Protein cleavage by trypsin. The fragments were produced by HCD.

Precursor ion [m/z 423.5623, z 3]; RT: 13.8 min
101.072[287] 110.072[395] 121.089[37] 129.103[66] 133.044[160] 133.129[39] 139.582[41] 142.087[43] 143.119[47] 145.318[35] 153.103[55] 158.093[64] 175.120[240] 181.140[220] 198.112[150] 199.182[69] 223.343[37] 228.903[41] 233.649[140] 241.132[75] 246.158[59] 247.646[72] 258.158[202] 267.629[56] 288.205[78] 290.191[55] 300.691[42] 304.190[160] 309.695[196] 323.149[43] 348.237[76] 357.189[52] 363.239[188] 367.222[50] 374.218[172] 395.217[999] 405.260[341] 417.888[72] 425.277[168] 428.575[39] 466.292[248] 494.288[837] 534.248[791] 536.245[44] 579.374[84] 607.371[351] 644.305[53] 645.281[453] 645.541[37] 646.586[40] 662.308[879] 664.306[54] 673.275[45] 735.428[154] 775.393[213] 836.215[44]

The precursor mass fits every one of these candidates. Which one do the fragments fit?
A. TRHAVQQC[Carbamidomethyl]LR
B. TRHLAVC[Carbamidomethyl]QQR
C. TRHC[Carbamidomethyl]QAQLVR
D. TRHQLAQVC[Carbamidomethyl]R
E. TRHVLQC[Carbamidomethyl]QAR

Final answer: E, TRHVLQC[Carbamidomethyl]QAR. Matches among the b and y ions: 5 for A, 4 for B, 4 for C, 4 for D and 15 for E.

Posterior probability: 99%
Fragment annotation: 101.072 -> Q immonium, 110.072 -> H immonium, 133.044 -> C(cam) immonium, 158.093 -> y1-NH3, 175.120 -> y1, 198.112 -> b3++, 241.132 -> b2-NH3, 246.158 -> y2, 247.646 -> b4++, 258.158 -> b2, 267.629 -> y4++, 304.190 -> b5++, 323.149 -> y5-NH3++, 357.189 -> y3-NH3, 367.222 -> a3, 374.218 -> y3, 395.217 -> b3, 417.888 -> parent-NH3+++, 466.292 -> a4, 494.288 -> b4, 534.248 -> y4, 579.374 -> a5, 607.371 -> b5, 645.281 -> y5-NH3, 662.308 -> y5, 735.428 -> b6, 775.393 -> y6